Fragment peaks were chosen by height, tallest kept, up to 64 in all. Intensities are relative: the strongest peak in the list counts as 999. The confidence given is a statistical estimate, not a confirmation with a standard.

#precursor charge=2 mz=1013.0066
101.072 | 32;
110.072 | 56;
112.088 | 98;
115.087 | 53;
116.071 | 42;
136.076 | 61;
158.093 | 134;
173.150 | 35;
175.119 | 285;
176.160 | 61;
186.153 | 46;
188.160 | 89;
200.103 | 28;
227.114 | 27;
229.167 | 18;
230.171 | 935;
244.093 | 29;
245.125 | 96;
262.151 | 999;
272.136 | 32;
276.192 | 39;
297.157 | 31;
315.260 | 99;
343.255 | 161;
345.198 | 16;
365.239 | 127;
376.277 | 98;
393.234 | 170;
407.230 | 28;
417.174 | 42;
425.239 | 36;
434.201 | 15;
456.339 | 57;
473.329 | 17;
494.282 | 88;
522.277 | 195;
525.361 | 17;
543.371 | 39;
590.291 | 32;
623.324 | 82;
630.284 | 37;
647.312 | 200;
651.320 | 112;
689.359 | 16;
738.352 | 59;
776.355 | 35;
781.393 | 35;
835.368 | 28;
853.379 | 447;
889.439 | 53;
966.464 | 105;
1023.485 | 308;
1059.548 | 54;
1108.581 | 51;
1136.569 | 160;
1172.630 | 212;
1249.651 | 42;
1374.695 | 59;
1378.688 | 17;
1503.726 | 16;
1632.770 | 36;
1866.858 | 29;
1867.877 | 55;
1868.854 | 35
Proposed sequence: (tmt)-YEESDLGLLEGGVGDSR
Match confidence: firm
Molecular formula: C83[13C]4H138N21[15N]O33; Error: +4.2 ppm; Explained intensity: 80%; Bond coverage: 14 of 16; Source protein: Actin-histidine N-methyltransferase (Setd3, Q91WC0); Position in protein: 502-518; Organism: Mus musculus; Order not fixed by the main ion series: G12-V13, G14-D15
Identified fragments:
101.072 | 32 (unassigned);
110.072 | 56 (unassigned);
112.088 | 98 (immonium R-NH3);
115.087 | 53 (unassigned);
116.071 | 42 (unassigned);
136.076 | 61 (immonium Y);
158.093 | 134 (y1-NH3);
173.150 | 35 (unassigned);
175.119 | 285 (y1);
176.160 | 61 (unassigned);
186.153 | 46 (unassigned);
188.160 | 89 (unassigned);
200.103 | 28 (unassigned);
227.114 | 27 (unassigned);
229.167 | 18 (unassigned);
230.171 | 935 (whole tag);
244.093 | 29 (int. EGG);
245.125 | 96 (y2-NH3);
262.151 | 999 (y2);
272.136 | 32 (unassigned);
276.192 | 39 (unassigned);
297.157 | 31 (unassigned);
315.260 | 99 (unassigned);
343.255 | 161 (unassigned);
345.198 | 16 (unassigned);
365.239 | 127 (a1);
376.277 | 98 (unassigned);
393.234 | 170 (b1);
407.230 | 28 (unassigned);
417.174 | 42 (y4-NH3);
425.239 | 36 (unassigned);
434.201 | 15 (y4);
456.339 | 57 (unassigned);
473.329 | 17 (unassigned);
494.282 | 88 (a2);
522.277 | 195 (b2);
525.361 | 17 (unassigned);
543.371 | 39 (unassigned);
590.291 | 32 (y6);
623.324 | 82 (a3);
630.284 | 37 (y7-NH3);
647.312 | 200 (y7);
651.320 | 112 (b3);
689.359 | 16 (unassigned);
738.352 | 59 (b4);
776.355 | 35 (y8);
781.393 | 35 (unassigned);
835.368 | 28 (b5-H2O);
853.379 | 447 (b5);
889.439 | 53 (y9);
966.464 | 105 (b6);
1023.485 | 308 (b7);
1059.548 | 54 (y11);
1108.581 | 51 (a8);
1136.569 | 160 (b8);
1172.630 | 212 (y12);
1249.651 | 42 (b9);
1374.695 | 59 (y14);
1378.688 | 17 (b10);
1503.726 | 16 (y15);
1632.770 | 36 (y16);
1866.858 | 29 (unassigned);
1867.877 | 55 (unassigned);
1868.854 | 35 (unassigned)

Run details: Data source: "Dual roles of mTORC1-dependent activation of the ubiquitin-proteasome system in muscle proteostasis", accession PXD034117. The biological material was derived from Mus musculus. Experimental condition: material: skeletal muscle. For digestion, trypsin was used. Source instrument: Q Exactive HF.